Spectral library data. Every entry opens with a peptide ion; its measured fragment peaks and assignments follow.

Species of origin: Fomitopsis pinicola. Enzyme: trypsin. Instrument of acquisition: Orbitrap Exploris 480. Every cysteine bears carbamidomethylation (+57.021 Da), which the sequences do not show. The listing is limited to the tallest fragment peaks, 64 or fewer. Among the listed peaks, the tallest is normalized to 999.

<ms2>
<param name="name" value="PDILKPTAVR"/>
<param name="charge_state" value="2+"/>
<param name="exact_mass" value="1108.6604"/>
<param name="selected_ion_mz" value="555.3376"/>
<m_z>226.542 543.323 326.172 213.087 129.102 120.081 912.461 671.423 799.372 784.510 175.119 1059.513 199.181 173.092 570.305 306.159 1012.599 1060.503 266.123 439.257 201.124 685.332 136.076 336.219 411.260 147.113 897.586 227.176 201.085 333.650 245.930 159.092</m_z>
<intensity>999 568 441 424 401 382 315 306 292 243 242 224 220 186 142 133 127 126 123 120 114 111 108 104 104 104 98 96 95 92 81 80</intensity>
<assignment>"" "y(5)" "b(3)" "b(2)" "" "" "" "y(6)" "" "y(7)" "y(1)" "" "" "" "" "" "y(9)" "" "" "b(4)" "" "" "" "y(6)²⁺" "a(4)" "" "y(8)" "" "" "" "" ""</assignment>
</ms2>
Probability correct: 99%

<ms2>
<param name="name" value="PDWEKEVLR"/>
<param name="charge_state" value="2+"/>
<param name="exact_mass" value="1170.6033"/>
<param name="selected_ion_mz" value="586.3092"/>
<m_z>226.544 959.534 644.409 773.447 129.103 1074.559 213.087 175.119 159.092 537.787 516.313 185.092 480.268 579.640 120.081 579.979 656.379 136.076 399.170 871.398 930.539 302.115 655.363 387.274 580.315 226.575 274.121 155.082 577.309 844.457 130.066 743.351 614.357 517.281 528.212 288.204 244.166 216.098 662.617 328.190 529.284 167.082 502.747 420.241 496.289 961.523 158.094 153.984 170.060 175.224 387.402</m_z>
<intensity>999 914 884 845 814 732 625 583 555 382 354 339 335 296 235 228 180 178 174 165 150 148 144 139 138 131 121 120 116 115 113 109 104 103 103 103 102 98 98 93 90 90 90 89 89 89 84 78 78 77 72</intensity>
<assignment>"" "y(7)" "y(5)" "y(6)" "" "y(8)" "b(2)" "y(1)" "immonium W" "y(8)²⁺" "y(4)" "a(2)" "y(7)²⁺" "" "" "" "" "" "b(3)" "" "" "DW internal" "" "y(3)" "" "" "DW-CO internal" "" "precursor-H2O²⁺" "" "" "" "" "" "b(4)" "y(2)" "" "" "" "" "" "" "" "" "" "" "y(1)-NH3" "" "" "" ""</assignment>
</ms2>
Probability correct: 99%

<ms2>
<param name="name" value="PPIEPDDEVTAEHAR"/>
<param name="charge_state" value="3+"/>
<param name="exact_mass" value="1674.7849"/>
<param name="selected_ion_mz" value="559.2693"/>
<m_z>226.541 684.338 226.573 764.344 893.388 512.255 583.295 129.102 332.239 331.235 175.120 185.128 341.263 437.239 227.176 147.113 389.875 783.415 383.212 183.149 199.181 1005.392 246.156 258.110 258.145 218.151 173.093 432.611 536.215 340.256 412.299 121.770 666.343 135.996 157.134 174.572 215.140</m_z>
<intensity>999 284 263 167 163 121 113 101 93 92 86 82 77 77 74 65 64 63 50 46 44 44 44 44 43 43 40 38 37 36 36 36 35 34 33 31 30</intensity>
<assignment>"" "y(6)" "" "b(7)" "b(8)" "y(4)" "y(5)" "" "" "" "y(1)" "" "" "b(4)" "" "" "" "y(7)" "y(3)" "" "" "" "y(2)" "" "" "" "" "" "" "" "" "" "y(6)-H2O" "" "" "" ""</assignment>
</ms2>
Probability correct: 99%

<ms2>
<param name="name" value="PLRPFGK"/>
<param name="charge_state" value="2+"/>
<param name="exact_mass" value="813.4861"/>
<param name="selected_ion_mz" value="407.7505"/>
<m_z>717.441 129.102 604.356 130.086 183.149 668.387 147.113 686.395 448.252 204.134 583.372 367.246 226.567 700.421 226.534 292.190 611.365 589.346 640.393 186.124 253.165 630.391 120.081 699.430 587.335 343.703 270.193 476.258 399.237 586.346 211.144 350.218 685.423 398.742 719.439 334.698 302.151 175.120 157.109 351.202 199.180 793.461 486.309 464.300 388.840 232.652 157.133 245.128 261.488 389.811 150.236 187.108 320.701 349.227 306.927 266.341</m_z>
<intensity>999 584 494 464 414 406 390 323 286 282 280 278 230 208 196 193 180 161 146 141 135 125 122 113 100 99 98 98 97 97 92 80 71 68 64 54 53 52 52 51 45 45 44 44 43 43 41 40 40 40 39 38 37 36 36 35</intensity>
<assignment>"y(6)" "y(1)-H2O" "y(5)" "y(1)-NH3" "a(2)" "b(6)" "y(1)" "" "y(4)" "y(2)" "a(5)" "b(3)" "" "" "" "" "b(5)" "" "a(6)" "y(2)-H2O" "" "" "immonium F" "" "y(5)-NH3" "" "LR internal" "" "precursor-NH3²⁺" "" "b(2)" "b(3)-NH3" "" "precursor-H2O²⁺" "" "b(6)²⁺" "PFG internal" "" "" "y(3)" "" "" "" "b(4)" "" "b(4)²⁺" "" "PF internal" "" "" "" "y(2)-NH3" "" "" "" ""</assignment>
</ms2>
Probability correct: 99%

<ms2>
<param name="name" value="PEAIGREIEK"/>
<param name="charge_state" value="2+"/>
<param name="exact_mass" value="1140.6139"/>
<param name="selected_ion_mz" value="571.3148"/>
<m_z>120.081 226.551 915.527 199.108 227.103 1044.571 785.392 267.149 298.141 849.387 147.113 731.410 844.486 995.522 129.102 130.086 996.504 522.787 175.119 303.178 1026.549 866.474 258.145 838.481 753.390 787.430 173.129 565.245 967.518 501.242 562.308 498.261 932.465 276.158 769.423 898.497 454.706 614.317 540.239 429.248 562.802 458.773 174.618 295.145 240.134 165.580</m_z>
<intensity>999 848 752 544 515 478 412 395 361 350 307 262 245 225 209 180 165 155 136 128 118 114 114 107 102 96 94 89 86 80 78 77 76 75 72 71 67 65 65 65 64 64 55 53 51 42</intensity>
<assignment>"" "" "y(8)" "a(2)" "b(2)" "y(9)" "" "" "b(3)" "" "y(1)" "y(6)" "y(7)" "b(9)" "y(1)-H2O" "y(1)-NH3" "" "y(9)²⁺" "" "" "y(9)-H2O" "b(8)" "y(2)-H2O" "a(8)" "b(7)" "" "" "" "a(9)" "" "precursor-H2O²⁺" "b(9)²⁺" "" "y(2)" "" "y(8)-NH3" "" "" "" "" "precursor-NH3²⁺" "" "" "" "" ""</assignment>
</ms2>
Probability correct: 99%